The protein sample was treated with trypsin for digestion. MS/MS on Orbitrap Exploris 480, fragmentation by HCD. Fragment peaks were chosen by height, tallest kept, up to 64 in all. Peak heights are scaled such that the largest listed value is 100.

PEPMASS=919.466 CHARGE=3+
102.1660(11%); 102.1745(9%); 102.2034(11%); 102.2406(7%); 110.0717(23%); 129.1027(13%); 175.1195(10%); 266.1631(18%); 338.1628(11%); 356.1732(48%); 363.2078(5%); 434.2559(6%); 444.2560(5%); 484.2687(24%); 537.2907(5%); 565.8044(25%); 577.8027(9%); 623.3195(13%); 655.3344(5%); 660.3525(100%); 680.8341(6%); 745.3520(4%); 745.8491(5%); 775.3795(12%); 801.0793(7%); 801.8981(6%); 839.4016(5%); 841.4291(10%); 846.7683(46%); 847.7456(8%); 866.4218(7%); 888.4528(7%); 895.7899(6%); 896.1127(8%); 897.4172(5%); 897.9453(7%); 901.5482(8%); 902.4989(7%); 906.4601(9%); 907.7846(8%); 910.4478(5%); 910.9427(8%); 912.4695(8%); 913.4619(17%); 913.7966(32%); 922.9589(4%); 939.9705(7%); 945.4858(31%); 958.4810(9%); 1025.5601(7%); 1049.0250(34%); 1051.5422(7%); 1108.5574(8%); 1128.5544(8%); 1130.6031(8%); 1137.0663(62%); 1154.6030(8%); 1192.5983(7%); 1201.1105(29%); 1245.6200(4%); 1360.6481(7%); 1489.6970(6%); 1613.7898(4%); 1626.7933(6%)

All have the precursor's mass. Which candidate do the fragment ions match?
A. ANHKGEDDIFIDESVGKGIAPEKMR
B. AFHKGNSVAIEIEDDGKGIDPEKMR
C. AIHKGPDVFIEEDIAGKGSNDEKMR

Choice B, AFHKGNSVAIEIEDDGKGIDPEKMR. The matched b and y ions number 4 for A, 34 for B and 3 for C.

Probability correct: 99%
Annotation: 110.0717: immonium H | 175.1195: y1 | 266.1631: HK internal | 338.1628: b3-H2O | 356.1732: b3 | 434.2559: y3 | 484.2687: b4 | 537.2907: y9 2+ | 565.8044: y10 2+ | 577.8027: b11 2+ | 623.3195: y11 2+ | 655.3344: b6 | 660.3525: y5 | 680.8341: y12 2+ | 745.3520: y13 2+ | 745.8491: y13 2+ M+1 | 775.3795: y6 | 801.0793: y22 3+ | 801.8981: y14 2+ | 841.4291: b8 | 846.7683: y23 3+ | 866.4218: y15 2+ | 888.4528: y7 | 895.7899: y24 3+ | 897.9453: b17-NH3 2+ | 906.4601: b17 2+ | 912.4695: b9 | 913.4619: precursor-H2O 3+ | 913.7966: precursor-NH3 3+ | 922.9589: y16 2+ | 945.4858: y8 | 958.4810: y17 2+ | 1025.5601: b10 | 1049.0250: b20 2+ | 1051.5422: y19 2+ | 1108.5574: y20 2+ | 1128.5544: y21-NH3 2+ | 1130.6031: y10 | 1137.0663: y21 2+ | 1154.6030: b11 | 1192.5983: y22-NH3 2+ | 1201.1105: y22 2+ | 1245.6200: y11 | 1360.6481: y12 | 1489.6970: y13 | 1626.7933: b15